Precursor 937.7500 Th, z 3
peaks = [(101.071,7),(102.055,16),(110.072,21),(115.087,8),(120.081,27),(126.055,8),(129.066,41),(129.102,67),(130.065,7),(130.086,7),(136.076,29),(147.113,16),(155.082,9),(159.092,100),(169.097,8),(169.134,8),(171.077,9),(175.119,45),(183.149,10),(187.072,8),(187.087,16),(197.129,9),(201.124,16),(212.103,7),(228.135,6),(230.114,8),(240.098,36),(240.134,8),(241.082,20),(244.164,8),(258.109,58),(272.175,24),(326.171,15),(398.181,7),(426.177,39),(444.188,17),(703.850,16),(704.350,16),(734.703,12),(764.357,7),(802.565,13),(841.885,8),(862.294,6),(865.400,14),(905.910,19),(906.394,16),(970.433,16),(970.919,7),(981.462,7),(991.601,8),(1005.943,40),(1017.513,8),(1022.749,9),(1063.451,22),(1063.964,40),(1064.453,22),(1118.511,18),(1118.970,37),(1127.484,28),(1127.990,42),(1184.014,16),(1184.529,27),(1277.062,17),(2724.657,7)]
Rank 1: EQWIQDAEEC[Carbamidomethyl]DRAGSVATC[Carbamidomethyl]QAVMR selected as M+1
Conf.: 90%
Competing matches: nothing close
Monoisotopic mass: 2809.2218 Da
Explained intensity: 56%
From protein: Pre-mRNA-processing factor 6 (PRPF6, O94906)
Species: Homo sapiens
Neutral mass: 2810.228 Da (M+1 peak)
Order not fixed by the main ion series: E1-Q2, E9-D11, R12-A17, C19-M23
Peak annotations: immonium W 159.092 | b2 258.109 | y1 175.119 | y20^2 13C 1127.990 | internal-AG 129.066 | y18^2 1005.943 | b3-H2O 426.177 | y20-NH3^2 1118.970 | b2-H2O 240.098 | y20^2 1127.484 | y19^2 1063.451 | b2-NH3 241.082 | y16^2 905.910 | y22^2 1277.062 | b3 444.188 | y17^2 970.433 | a1 102.055 | y21^2 1184.014 | y13^2 13C 704.350 | y13^2 703.850 | y7 865.400 | y9-H2O 1017.513 | a2 230.114 | internal-DA 187.072 | immonium Q 101.071 | y6 764.357

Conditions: In terms of species, the sample is from Homo sapiens. Experimental condition: material: peripheral blood mononuclear cells; treatment: inflammatory stimulation plus dexamethasone; extract: nuclear proteins; method: Q Exactive LC-MS/MS. Protease: trypsin. Peptide fragmentation: HCD.